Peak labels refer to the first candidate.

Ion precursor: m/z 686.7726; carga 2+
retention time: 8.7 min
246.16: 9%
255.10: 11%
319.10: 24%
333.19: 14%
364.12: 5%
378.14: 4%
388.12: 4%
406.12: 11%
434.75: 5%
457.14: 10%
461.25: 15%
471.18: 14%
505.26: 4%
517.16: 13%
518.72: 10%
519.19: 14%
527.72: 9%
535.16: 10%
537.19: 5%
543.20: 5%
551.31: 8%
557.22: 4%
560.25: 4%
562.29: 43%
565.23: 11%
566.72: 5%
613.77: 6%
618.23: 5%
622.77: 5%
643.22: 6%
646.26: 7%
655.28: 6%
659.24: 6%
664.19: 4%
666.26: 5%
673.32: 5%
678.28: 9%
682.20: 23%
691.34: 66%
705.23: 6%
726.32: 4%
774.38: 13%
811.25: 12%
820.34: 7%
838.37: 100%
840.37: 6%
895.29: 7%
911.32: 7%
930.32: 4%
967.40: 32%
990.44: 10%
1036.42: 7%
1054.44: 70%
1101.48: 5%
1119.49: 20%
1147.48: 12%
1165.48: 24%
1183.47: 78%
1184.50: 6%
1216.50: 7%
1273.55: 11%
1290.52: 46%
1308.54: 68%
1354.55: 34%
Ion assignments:
y2: 246.16
y3: 333.19
y4: 461.25
y5: 562.29
y6: 691.34
y7: 838.37
y8: 967.40
y9: 1054.44
y9++: 527.72
y10: 1183.47
b2: 319.10
b3: 406.12
b4: 535.16
b5: 682.20
b6: 811.25
y6-H2O: 673.32
y7-CH4SO: 774.38
y9-CH4SO: 990.44
y9-H2O: 1036.42
y9-H2O++: 518.72
y10-CH4SO: 1119.49
y10-H2O: 1165.48
b3-H2O: 388.12
b4-H2O: 517.16
b5-H2O: 664.19
a3: 378.14
internal SEM[Oxidation]: 364.12
Candidates:
1. [Acetyl]-M[Oxidation]ESEM[Oxidation]ETQSAR - high, 99%
Modifications: acetylation on the N-terminus, oxidation on M1 and oxidation on M5; Error: +1.7 ppm; Matched intensity: 62%; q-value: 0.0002; From protein: RNA-binding protein PNO1 (PNO1, Q9NRX1); Taxon: Homo sapiens; Measured neutral mass: 1371.531 Da; Order not fixed by the main ion series: A10-R11

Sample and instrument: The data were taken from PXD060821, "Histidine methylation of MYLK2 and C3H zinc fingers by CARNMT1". The study's record names Caenorhabditis elegans and Homo sapiens. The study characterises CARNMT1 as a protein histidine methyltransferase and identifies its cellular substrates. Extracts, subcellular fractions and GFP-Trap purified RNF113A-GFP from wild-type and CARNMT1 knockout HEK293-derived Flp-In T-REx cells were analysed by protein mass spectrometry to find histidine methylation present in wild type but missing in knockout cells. For digestion, trypsin was used. The instrument used was timsTOF Pro.